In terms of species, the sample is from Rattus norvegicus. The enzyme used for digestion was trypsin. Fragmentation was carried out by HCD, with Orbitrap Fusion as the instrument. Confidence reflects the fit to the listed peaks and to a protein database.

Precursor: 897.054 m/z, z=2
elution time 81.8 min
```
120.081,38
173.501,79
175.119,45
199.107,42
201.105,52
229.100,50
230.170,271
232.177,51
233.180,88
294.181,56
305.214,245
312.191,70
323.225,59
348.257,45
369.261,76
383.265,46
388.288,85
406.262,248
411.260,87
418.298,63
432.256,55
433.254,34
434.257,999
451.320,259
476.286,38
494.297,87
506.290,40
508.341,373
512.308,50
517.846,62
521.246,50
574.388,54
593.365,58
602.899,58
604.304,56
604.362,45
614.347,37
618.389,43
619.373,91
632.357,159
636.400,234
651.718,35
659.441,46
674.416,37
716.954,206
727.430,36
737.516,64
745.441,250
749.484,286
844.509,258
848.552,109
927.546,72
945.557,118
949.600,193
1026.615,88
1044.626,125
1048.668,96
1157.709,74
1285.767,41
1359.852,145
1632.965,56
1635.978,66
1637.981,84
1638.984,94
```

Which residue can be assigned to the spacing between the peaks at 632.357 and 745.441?
The two peaks differ by 113.084; this matches leucine or isoleucine (L/I), residue mass 113.084.

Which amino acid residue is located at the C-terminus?
The residue is lysine (K).

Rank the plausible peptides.
(tmtpro)-EPTLVTVLQGK(tmtpro) - near certain

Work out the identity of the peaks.
451.32: y1
508.34: y2
636.40: y3
749.48: y4
848.55: y5
949.60: y6
1048.67: y7
1359.85: y10
434.26: b1
632.36: b3
745.44: b4
844.51: b5
945.56: b6
1044.63: b7
1157.71: b8
1285.77: b9
618.39: y3-18
619.37: y3-17
614.35: b3-18
727.43: b4-18
927.55: b6-18
1026.62: b7-18
406.26: a1
604.36: a3
199.11: int(PT)
294.18: int(PTL-18)
312.19: int(PTL)
411.26: int(PTLV)
512.31: int(PTLVT)
305.21: whole tag

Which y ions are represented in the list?
y1, y2, y3, y4, y5, y6, y7 and y10.

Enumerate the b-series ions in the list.
b1, b3, b4, b5, b6, b7, b8 and b9.

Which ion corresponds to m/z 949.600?
The ion y6 gives the peak at m/z 949.600; it corresponds to the last 6 residues (TVLQGK), charge 1+.

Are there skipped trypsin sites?
Count: 0.